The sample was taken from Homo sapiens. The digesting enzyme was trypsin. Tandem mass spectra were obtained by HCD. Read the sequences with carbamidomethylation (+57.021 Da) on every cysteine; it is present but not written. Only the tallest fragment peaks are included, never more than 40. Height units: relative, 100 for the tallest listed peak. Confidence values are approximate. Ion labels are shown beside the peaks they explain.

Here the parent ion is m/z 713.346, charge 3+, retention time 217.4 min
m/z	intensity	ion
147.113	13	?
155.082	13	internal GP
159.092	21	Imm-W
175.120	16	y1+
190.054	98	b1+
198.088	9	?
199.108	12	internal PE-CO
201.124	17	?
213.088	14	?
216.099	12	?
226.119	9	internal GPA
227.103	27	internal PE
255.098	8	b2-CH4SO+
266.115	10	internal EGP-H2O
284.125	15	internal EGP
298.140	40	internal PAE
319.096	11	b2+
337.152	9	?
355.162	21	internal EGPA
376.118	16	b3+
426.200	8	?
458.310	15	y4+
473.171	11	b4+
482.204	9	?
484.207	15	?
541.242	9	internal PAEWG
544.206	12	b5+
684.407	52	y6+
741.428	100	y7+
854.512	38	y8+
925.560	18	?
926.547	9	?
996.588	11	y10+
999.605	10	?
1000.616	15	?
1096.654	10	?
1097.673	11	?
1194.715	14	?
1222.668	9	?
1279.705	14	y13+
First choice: (+42.01)-M(+15.99)EGPAEWGPEAALGPEAVLR [confident]
Elemental formula: C94H144N24O31S
Explained intensity: 74%
From protein: Ankyrin repeat domain-containing protein SOWAHC (SOWAHC, Q53LP3)
Position in protein: 1-20
Taxon: Homo sapiens